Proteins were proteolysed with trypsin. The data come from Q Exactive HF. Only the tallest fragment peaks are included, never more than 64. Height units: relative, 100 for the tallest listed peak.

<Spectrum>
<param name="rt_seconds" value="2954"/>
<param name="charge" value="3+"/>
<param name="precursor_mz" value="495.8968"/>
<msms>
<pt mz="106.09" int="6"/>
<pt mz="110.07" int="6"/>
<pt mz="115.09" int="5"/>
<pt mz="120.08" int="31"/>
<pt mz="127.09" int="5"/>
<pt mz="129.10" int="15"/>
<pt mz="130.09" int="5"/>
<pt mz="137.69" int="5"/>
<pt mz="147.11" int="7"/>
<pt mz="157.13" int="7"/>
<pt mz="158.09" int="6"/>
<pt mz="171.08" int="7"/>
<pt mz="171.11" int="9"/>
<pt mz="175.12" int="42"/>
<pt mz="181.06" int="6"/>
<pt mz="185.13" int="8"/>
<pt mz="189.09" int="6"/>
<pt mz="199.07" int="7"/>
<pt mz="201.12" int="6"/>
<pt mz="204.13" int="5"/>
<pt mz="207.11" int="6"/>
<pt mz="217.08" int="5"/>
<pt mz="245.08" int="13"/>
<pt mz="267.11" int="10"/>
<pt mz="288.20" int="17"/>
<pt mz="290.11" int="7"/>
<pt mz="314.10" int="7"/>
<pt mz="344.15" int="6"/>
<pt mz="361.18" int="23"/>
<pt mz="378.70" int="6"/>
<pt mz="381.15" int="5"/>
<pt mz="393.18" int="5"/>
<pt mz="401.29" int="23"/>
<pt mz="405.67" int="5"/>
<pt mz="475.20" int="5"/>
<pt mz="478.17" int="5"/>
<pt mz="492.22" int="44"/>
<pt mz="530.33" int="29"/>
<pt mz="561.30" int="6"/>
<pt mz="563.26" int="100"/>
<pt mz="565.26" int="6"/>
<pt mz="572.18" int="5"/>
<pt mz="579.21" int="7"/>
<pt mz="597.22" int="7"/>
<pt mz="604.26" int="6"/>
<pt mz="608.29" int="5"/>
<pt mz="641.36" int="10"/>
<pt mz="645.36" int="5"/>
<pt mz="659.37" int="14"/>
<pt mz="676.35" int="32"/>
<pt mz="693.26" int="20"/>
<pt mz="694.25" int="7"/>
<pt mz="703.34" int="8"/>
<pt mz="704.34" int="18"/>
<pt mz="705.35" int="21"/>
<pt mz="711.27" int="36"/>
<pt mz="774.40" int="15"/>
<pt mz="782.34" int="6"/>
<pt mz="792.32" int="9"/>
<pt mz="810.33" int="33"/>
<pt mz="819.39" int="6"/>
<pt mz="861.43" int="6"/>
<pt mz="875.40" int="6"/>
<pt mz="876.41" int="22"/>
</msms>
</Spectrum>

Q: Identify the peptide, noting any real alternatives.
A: EHNDTNVLAMGER
Est. probability: 0.99

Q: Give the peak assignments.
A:
y1: 175.12
y3: 361.18
y4: 492.22
y5: 563.26
y6: 676.35
b2: 267.11
b3: 381.15
b5: 597.22
b6: 711.27
b7: 810.33
b7^2: 405.67
y1-17: 158.09
y3-17: 344.15
y4-17: 475.20
b4-18: 478.17
b5-18: 579.21
b5-18^2: 290.11
b6-18: 693.26
b7-18: 792.32
internal LA-28: 157.13
internal LA: 185.13
H immonium: 110.07
Probably co-isolated: ESDEELLR, 2+, precursor 495.74. Ions: b2 217.08, y2 288.20, y3 401.29, y4 530.33, y5 659.37, y6 774.40, y7 861.43